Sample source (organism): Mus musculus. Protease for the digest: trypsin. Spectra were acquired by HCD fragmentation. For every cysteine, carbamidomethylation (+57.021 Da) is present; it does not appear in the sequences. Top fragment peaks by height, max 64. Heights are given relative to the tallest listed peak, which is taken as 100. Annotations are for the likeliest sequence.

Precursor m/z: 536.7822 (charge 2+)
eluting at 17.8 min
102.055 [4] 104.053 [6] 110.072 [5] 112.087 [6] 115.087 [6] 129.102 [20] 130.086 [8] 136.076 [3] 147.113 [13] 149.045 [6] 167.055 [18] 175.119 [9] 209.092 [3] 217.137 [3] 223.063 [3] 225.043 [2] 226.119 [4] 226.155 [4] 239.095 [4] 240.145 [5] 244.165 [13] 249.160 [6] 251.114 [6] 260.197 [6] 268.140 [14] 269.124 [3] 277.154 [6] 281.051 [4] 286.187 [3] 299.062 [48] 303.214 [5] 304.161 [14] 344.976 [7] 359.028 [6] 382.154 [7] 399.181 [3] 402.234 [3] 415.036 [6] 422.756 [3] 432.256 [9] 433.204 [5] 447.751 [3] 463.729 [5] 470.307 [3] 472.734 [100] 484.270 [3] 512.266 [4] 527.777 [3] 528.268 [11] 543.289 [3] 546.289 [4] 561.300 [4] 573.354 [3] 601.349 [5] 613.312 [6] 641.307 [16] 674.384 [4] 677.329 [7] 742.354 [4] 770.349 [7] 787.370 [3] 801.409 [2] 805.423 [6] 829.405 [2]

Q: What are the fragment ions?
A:
- y1-H2O, 129.102
- b5, 641.307
- b2, 268.140
- y1, 147.113
- parent-NH3++, 528.268
- y3, 432.256
- y1-NH3, 130.086
- b6, 770.349
- b3-NH3, 382.154
- y6, 805.423
- immonium M, 104.053
- b2-NH3, 251.114
- immonium R-NH3, 112.087
- a5, 613.312
- y2, 303.214
- a2, 240.145
- b7++, 463.729
- a6, 742.354
- y4, 561.300
- immonium E, 102.055
- y5, 674.384
- b4, 512.266
- y4-H2O, 543.289
- a4, 484.270
- y2-NH3, 286.187
- b3, 399.181
- parent-H2O++, 527.777

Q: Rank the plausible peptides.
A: (pyro)-QRMLEERK
Estimated confidence: 99%

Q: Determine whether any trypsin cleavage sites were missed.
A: The count is 2, after R2 and R7.